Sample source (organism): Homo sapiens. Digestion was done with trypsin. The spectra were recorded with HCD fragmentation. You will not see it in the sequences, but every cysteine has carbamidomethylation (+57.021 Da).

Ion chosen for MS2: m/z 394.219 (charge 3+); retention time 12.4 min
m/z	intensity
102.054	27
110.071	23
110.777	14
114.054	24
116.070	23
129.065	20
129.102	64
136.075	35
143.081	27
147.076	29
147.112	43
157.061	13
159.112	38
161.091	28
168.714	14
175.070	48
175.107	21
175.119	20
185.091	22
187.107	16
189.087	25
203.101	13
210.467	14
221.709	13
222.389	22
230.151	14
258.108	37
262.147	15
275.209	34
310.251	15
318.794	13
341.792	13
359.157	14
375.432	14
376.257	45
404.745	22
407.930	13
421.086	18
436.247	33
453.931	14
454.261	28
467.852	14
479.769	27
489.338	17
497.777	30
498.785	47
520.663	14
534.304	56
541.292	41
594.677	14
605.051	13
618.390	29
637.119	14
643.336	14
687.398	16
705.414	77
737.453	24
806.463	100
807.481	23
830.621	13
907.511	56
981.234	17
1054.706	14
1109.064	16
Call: VSSTTSELTKK
P(correct): 0.99
PTMs: none; Molecular formula: C49H89N13O20; Calculated mass: 1179.6347 Da; Matched intensity: 40%; Bonds covered: 10 of 10; Protein match: Golgin subfamily B member 1 (GOLGB1, Q14789); Neutral mass: 1179.635 Da; Residues whose order the peaks leave open: none
Ions assigned:
102.054	27	imm(E)
110.071	23	unknown
110.777	14	unknown
114.054	24	unknown
116.070	23	unknown
129.065	20	unknown
129.102	64	y1-H2O+
136.075	35	unknown
143.081	27	unknown
147.076	29	unknown
147.112	43	y1+
157.061	13	unknown
159.112	38	a2+
161.091	28	unknown
168.714	14	unknown
175.070	48	unknown
175.107	21	unknown
175.119	20	unknown
185.091	22	unknown
187.107	16	b2+
189.087	25	unknown
203.101	13	unknown
210.467	14	unknown
221.709	13	unknown
222.389	22	unknown
230.151	14	unknown
258.108	37	unknown
262.147	15	unknown
275.209	34	y2+
310.251	15	unknown
318.794	13	unknown
341.792	13	unknown
359.157	14	unknown
375.432	14	unknown
376.257	45	y3+
404.745	22	unknown
407.930	13	unknown
421.086	18	unknown
436.247	33	unknown
453.931	14	unknown
454.261	28	y8++
467.852	14	unknown
479.769	27	unknown
489.338	17	y4+
497.777	30	y9++
498.785	47	unknown
520.663	14	unknown
534.304	56	unknown
541.292	41	y10++
594.677	14	unknown
605.051	13	unknown
618.390	29	y5+
637.119	14	unknown
643.336	14	unknown
687.398	16	y6-H2O+
705.414	77	y6+
737.453	24	unknown
806.463	100	y7+
807.481	23	unknown
830.621	13	unknown
907.511	56	y8+
981.234	17	unknown
1054.706	14	unknown
1109.064	16	unknown